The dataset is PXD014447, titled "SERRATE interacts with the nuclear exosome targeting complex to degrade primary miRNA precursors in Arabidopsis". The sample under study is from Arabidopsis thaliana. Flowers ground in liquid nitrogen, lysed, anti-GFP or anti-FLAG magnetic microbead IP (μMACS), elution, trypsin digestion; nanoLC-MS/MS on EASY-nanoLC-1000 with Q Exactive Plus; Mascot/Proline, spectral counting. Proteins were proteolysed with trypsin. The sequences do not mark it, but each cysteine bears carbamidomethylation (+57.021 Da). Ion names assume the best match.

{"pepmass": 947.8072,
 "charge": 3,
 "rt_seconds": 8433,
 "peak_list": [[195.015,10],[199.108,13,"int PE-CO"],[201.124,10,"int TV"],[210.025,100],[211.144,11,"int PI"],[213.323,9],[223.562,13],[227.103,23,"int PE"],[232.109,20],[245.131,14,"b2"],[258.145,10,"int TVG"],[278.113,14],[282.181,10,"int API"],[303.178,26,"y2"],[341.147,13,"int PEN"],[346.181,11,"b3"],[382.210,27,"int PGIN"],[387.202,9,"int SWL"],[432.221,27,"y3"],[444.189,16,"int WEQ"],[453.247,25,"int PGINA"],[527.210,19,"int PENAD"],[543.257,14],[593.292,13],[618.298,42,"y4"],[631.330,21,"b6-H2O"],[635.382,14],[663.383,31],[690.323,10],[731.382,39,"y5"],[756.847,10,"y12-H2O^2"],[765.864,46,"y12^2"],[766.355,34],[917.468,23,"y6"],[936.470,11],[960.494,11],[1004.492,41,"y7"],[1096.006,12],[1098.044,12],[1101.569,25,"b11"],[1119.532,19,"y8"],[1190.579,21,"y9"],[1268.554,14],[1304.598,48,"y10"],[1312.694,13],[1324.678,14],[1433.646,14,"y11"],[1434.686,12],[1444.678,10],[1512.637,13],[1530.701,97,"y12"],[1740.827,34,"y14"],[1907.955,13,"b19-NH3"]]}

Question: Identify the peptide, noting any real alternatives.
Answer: IMTVGFPGINAPIPENADSWLWEQR [confident, 99%]

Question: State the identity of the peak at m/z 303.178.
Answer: m/z 303.178: y2, the last 2 residues (QR), charge 1+.